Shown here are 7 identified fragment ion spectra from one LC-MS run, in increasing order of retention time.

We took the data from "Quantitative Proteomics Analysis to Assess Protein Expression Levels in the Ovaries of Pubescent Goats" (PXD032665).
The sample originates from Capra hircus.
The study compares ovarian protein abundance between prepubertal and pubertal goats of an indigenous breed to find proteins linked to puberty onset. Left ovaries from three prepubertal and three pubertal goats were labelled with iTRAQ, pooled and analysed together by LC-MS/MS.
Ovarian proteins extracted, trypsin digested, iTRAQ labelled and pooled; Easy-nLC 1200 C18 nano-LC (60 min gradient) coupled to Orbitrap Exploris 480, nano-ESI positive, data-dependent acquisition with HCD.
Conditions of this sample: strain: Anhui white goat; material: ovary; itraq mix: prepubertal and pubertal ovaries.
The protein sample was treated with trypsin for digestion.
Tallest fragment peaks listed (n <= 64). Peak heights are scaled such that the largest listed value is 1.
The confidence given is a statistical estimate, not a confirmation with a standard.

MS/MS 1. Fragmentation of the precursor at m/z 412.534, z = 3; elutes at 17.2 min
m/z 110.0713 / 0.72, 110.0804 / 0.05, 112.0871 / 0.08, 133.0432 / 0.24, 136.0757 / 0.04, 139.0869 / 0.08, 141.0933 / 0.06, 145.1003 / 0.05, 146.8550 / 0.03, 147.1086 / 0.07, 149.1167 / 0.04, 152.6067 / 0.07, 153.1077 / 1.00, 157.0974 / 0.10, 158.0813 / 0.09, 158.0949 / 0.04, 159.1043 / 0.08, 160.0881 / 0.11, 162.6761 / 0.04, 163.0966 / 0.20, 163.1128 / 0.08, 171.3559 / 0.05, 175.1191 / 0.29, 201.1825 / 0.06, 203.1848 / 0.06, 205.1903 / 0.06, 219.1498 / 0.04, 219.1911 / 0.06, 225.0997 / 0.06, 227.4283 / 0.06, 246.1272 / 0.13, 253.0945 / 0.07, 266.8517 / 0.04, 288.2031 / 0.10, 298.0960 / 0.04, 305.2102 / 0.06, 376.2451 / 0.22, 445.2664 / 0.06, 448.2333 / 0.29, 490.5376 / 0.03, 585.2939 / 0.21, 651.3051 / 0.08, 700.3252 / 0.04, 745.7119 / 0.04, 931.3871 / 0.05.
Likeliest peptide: [+304.2054]-AC[+57.0215]DHC[+57.0215]LR (very strong)
Mods: an iTRAQ 8-plex tag on the N-terminus, carbamidomethylation on C2 and carbamidomethylation on C5
Elemental formula: C42[13C]7H82N17[15N]O15S2
Calculated monoisotopic mass: 1234.5854 Da
Intensity explained: 44%
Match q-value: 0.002
Peaks accounted for:
m/z 110.0713: imm. H
m/z 112.0871: imm. R-NH3
m/z 133.0432: imm. C(cam)
m/z 158.0949: y1-NH3
m/z 175.1191: y1
m/z 288.2031: y2
m/z 305.2102: cleaved tag
m/z 376.2451: b1
m/z 448.2333: y3
m/z 585.2939: y4
m/z 651.3051: b3
m/z 700.3252: y5

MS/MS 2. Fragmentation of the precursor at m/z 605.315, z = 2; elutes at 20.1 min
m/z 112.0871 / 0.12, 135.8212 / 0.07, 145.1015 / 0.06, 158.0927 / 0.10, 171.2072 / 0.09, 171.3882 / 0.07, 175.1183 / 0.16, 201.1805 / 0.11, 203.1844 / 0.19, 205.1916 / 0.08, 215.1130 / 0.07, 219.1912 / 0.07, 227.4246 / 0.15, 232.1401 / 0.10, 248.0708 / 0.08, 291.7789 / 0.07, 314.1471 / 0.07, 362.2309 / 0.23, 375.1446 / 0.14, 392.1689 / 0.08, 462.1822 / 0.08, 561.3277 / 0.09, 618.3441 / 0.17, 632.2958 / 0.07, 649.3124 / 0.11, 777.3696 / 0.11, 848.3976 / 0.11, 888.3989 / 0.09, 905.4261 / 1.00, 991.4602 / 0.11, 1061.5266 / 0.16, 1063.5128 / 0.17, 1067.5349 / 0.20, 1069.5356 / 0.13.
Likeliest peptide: [+304.2054]-GAQGISC[+57.0215]GR (very strong)
Mods: an iTRAQ 8-plex tag on the N-terminus and carbamidomethylation on C7
Elemental formula: C41[13C]7H84N17[15N]O16S
Calculated monoisotopic mass: 1208.6239 Da
Intensity explained: 35%
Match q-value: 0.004
Peaks accounted for:
m/z 112.0871: imm. R-NH3
m/z 158.0927: y1-NH3
m/z 175.1183: y1
m/z 215.1130: y2-NH3
m/z 232.1401: y2
m/z 362.2309: b1
m/z 375.1446: y3-NH3
m/z 392.1689: y3
m/z 462.1822: y4-NH3
m/z 561.3277: b3
m/z 618.3441: b4
m/z 649.3124: y6
m/z 777.3696: y7
m/z 848.3976: y8

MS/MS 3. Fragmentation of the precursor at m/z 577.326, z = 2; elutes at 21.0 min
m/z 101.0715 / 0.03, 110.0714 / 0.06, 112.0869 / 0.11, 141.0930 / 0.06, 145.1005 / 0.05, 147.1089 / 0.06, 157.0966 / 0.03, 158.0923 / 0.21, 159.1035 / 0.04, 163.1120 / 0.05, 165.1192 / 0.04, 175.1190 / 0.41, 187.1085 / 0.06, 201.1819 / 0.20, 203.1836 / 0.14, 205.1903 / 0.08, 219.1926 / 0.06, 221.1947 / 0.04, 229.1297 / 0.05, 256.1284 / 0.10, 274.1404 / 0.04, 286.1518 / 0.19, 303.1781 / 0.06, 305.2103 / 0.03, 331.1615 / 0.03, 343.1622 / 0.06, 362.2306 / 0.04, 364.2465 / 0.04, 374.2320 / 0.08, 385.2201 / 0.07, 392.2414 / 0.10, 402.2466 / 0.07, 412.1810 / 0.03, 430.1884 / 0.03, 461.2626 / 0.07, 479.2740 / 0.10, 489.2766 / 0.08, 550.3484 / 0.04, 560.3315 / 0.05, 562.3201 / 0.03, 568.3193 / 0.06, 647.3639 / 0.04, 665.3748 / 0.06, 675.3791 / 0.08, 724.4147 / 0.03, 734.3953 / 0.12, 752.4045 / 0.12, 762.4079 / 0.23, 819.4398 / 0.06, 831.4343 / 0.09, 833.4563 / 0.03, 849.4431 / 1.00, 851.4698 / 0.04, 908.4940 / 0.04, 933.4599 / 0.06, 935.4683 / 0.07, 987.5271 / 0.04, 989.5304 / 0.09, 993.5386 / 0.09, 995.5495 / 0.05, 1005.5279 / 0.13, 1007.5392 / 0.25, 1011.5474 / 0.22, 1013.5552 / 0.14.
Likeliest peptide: [+304.2054]-SSVSSVGAR (very strong)
Mods: an iTRAQ 8-plex tag on the N-terminus
Elemental formula: C40[13C]7H84N15[15N]O17
Calculated monoisotopic mass: 1152.6406 Da
Intensity explained: 43%
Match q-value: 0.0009
Protein's organism: Capra hircus
Peaks accounted for:
m/z 112.0869: imm. R-NH3
m/z 158.0923: y1-NH3
m/z 175.1190: y1
m/z 229.1297: y2-NH3
m/z 256.1284: internal-SVS-H2O
m/z 274.1404: internal-SVS
m/z 286.1518: y3-NH3
m/z 303.1781: y3
m/z 305.2103: cleaved tag
m/z 331.1615: internal-SSVG
m/z 364.2465: a1
m/z 385.2201: y4-NH3
m/z 392.2414: b1
m/z 402.2466: y4
m/z 461.2626: b2-H2O
m/z 479.2740: b2
m/z 489.2766: y5
m/z 550.3484: a3
m/z 560.3315: b3-H2O
m/z 568.3193: prec-H2O++
m/z 647.3639: b4-H2O
m/z 665.3748: b4
m/z 675.3791: y7
m/z 724.4147: a5
m/z 734.3953: b5-H2O
m/z 752.4045: b5
m/z 762.4079: y8
m/z 833.4563: b6-H2O
m/z 851.4698: b6
m/z 908.4940: b7

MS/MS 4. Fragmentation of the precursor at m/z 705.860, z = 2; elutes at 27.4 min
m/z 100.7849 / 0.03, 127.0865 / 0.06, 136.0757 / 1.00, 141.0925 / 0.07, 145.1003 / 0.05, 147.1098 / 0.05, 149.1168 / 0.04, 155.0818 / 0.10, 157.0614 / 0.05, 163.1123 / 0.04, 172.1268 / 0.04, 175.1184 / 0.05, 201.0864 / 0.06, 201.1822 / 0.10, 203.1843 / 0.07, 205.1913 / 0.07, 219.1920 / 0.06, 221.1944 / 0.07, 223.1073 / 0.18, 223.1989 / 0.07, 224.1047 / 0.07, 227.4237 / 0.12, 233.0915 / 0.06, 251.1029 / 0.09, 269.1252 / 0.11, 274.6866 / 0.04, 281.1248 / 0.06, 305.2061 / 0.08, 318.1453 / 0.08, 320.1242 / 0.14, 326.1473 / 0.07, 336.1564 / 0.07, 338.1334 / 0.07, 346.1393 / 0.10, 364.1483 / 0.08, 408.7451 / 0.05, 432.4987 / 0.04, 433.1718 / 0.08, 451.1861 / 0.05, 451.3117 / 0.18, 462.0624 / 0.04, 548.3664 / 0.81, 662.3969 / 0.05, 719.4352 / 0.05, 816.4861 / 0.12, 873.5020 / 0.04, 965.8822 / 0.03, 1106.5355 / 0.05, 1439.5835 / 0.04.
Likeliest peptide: [+42.0106]-ASYSSGPGNPK[+304.2054] (very strong)
Mods: acetylation on the N-terminus and an iTRAQ 8-plex tag on K11
Elemental formula: C54[13C]7H95N16[15N]O21
Calculated monoisotopic mass: 1409.7094 Da
Intensity explained: 68%
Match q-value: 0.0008
Protein's organism: Capra hircus
Peaks accounted for:
m/z 127.0865: internal-GP-CO
m/z 136.0757: imm. Y
m/z 155.0818: internal-GP
m/z 201.0864: b2
m/z 223.1073: internal-SY-CO
m/z 233.0915: internal-SY-H2O
m/z 251.1029: internal-SY
m/z 269.1252: internal-PGN
m/z 320.1242: internal-SYS-H2O
m/z 336.1564: a3
m/z 338.1334: internal-SYS
m/z 346.1393: b3-H2O
m/z 364.1483: b3
m/z 408.7451: y5++
m/z 433.1718: b4-H2O
m/z 451.1861: b4
m/z 451.3117: y1
m/z 548.3664: y2
m/z 719.4352: y4
m/z 816.4861: y5
m/z 873.5020: y6

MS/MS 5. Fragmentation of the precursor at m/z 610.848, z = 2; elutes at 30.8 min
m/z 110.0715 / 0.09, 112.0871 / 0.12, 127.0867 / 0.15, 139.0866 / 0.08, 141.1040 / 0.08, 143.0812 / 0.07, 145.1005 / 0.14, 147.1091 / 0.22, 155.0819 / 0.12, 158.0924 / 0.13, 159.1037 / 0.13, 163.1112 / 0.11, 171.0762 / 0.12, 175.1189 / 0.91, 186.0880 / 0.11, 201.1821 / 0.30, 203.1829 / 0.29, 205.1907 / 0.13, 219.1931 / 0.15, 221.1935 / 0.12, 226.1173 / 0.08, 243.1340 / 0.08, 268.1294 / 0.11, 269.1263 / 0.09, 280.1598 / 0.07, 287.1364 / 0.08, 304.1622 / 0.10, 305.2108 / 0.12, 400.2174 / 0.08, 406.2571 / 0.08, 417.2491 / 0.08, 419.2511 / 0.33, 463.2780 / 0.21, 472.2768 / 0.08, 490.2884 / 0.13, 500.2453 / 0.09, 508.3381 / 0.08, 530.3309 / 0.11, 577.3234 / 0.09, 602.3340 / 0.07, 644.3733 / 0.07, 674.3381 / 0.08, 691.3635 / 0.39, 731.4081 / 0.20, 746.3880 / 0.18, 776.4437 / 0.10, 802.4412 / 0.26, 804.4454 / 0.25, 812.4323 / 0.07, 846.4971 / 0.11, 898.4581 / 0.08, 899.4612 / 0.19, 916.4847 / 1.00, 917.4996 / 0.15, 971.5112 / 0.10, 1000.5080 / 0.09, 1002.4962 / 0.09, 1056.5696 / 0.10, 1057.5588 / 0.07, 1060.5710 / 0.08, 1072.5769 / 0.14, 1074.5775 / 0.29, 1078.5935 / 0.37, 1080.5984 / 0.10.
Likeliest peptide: [+304.2054]-NASNLLER (very strong)
Mods: an iTRAQ 8-plex tag on the N-terminus
Elemental formula: C44[13C]7H89N16[15N]O17
Calculated monoisotopic mass: 1219.6828 Da
Intensity explained: 36%
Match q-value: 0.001
Peaks accounted for:
m/z 112.0871: imm. R-NH3
m/z 158.0924: y1-NH3
m/z 175.1189: y1
m/z 287.1364: y2-NH3
m/z 304.1622: y2
m/z 305.2108: cleaved tag
m/z 400.2174: y3-NH3
m/z 417.2491: y3
m/z 419.2511: b1
m/z 472.2768: b2-H2O
m/z 490.2884: b2
m/z 530.3309: y4
m/z 577.3234: b3
m/z 602.3340: prec-NH3++
m/z 644.3733: y5
m/z 674.3381: b4-NH3
m/z 691.3635: b4
m/z 731.4081: y6
m/z 802.4412: y7
m/z 804.4454: b5

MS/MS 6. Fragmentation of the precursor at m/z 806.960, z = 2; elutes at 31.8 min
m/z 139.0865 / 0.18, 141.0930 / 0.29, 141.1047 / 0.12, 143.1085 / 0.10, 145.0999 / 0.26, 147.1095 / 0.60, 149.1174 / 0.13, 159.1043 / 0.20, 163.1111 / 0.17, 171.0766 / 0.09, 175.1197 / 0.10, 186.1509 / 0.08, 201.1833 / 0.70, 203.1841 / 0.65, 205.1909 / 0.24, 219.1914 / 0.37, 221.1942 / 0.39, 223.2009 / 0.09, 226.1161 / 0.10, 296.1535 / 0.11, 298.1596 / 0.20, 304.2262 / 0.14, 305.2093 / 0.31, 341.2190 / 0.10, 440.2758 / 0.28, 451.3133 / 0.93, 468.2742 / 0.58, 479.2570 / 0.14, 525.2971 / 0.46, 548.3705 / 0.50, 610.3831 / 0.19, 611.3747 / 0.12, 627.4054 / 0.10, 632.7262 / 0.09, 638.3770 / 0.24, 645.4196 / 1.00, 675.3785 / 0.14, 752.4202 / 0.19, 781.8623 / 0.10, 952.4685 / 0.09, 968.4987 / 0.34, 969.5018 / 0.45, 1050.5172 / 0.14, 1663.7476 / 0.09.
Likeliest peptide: [+304.2054]-YGINTDPPK[+304.2054] (very strong)
Mods: an iTRAQ 8-plex tag on the N-terminus and an iTRAQ 8-plex tag on K9
Elemental formula: C59[13C]14H117N17[15N]2O21
Calculated monoisotopic mass: 1611.9082 Da
Intensity explained: 42%
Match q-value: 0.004
Peaks accounted for:
m/z 305.2093: cleaved tag
m/z 440.2758: a1
m/z 451.3133: y1
m/z 468.2742: b1
m/z 525.2971: b2
m/z 548.3705: y2
m/z 610.3831: a3
m/z 638.3770: b3
m/z 645.4196: y3
m/z 752.4202: b4
m/z 968.4987: b6

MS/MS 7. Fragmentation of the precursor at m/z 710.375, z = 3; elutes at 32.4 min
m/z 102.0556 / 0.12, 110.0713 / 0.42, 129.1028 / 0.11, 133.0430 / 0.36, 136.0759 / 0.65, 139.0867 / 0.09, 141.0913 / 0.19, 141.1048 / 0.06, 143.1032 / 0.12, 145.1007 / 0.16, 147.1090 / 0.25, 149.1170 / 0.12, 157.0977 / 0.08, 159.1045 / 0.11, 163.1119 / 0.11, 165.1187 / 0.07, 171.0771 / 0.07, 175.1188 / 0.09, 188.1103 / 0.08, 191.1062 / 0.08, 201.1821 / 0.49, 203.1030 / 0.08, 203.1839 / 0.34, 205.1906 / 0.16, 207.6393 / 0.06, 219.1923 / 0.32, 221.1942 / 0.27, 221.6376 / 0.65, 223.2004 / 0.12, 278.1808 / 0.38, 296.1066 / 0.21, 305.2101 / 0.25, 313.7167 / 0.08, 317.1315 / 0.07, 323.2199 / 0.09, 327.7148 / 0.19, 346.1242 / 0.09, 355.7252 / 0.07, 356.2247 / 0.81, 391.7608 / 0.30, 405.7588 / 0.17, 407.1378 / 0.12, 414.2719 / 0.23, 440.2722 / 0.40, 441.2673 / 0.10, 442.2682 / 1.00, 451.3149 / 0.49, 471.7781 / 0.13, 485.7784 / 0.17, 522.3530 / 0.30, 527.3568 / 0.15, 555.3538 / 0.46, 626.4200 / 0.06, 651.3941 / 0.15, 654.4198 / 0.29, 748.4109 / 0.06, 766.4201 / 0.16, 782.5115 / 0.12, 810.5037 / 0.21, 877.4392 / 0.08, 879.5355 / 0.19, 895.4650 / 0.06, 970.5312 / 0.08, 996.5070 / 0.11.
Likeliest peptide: [+304.2054]-HLVGVC[+57.0215]YTEDEAK[+304.2054] (very strong)
Mods: an iTRAQ 8-plex tag on the N-terminus, carbamidomethylation on C6 and an iTRAQ 8-plex tag on K13
Elemental formula: C79[13C]14H149N23[15N]2O29S
Calculated monoisotopic mass: 2128.1084 Da
Intensity explained: 62%
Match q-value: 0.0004
Peaks accounted for:
m/z 102.0556: imm. E
m/z 110.0713: imm. H
m/z 129.1028: internal-VG-CO
m/z 133.0430: imm. C(cam)
m/z 136.0759: imm. Y
m/z 157.0977: internal-VG
m/z 221.6376: b1++
m/z 278.1808: b2++
m/z 305.2101: cleaved tag
m/z 327.7148: b3++
m/z 346.1242: internal-TED
m/z 356.2247: b4++
m/z 405.7588: b5++
m/z 414.2719: a1
m/z 442.2682: b1
m/z 451.3149: y1
m/z 485.7784: b6++
m/z 522.3530: y2
m/z 527.3568: a2
m/z 555.3538: b2
m/z 626.4200: a3
m/z 651.3941: y3
m/z 654.4198: b3
m/z 748.4109: y4-H2O
m/z 766.4201: y4
m/z 782.5115: a5
m/z 810.5037: b5
m/z 877.4392: y5-H2O
m/z 895.4650: y5
m/z 970.5312: b6
m/z 996.5070: y6